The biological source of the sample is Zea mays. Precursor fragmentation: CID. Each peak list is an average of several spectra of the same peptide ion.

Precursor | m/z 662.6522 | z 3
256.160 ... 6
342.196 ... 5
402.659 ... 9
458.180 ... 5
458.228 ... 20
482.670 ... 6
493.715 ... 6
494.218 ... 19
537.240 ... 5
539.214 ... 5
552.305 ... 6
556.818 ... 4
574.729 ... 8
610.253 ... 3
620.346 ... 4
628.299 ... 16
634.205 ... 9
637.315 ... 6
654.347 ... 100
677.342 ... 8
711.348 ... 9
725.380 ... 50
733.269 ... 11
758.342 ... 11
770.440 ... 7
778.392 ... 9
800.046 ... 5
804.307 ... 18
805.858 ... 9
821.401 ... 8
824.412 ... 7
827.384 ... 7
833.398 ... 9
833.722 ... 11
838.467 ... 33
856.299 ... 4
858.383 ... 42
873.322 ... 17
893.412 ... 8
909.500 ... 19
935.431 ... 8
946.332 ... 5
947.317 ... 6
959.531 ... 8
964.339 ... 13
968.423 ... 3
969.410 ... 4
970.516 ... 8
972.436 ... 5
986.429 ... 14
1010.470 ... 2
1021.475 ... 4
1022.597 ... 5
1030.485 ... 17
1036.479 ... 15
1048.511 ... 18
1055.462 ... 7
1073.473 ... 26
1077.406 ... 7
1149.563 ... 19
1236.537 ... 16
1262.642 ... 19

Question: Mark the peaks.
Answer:
ion	m/z
y4	458.228
y6	654.347
y7	725.380
y8	838.467
y9	909.500
y10	1022.597
b6	634.205
b7	733.269
b8	804.307
b9	964.339
b10	1077.406
y6-NH3	637.315
b9-H2O	946.332
b9-NH3	947.317
AIA internal	256.160

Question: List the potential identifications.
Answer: QDMSGDVAC[Carbamidomethyl]LAIAPVPEGR
Certainty: near certain, 99%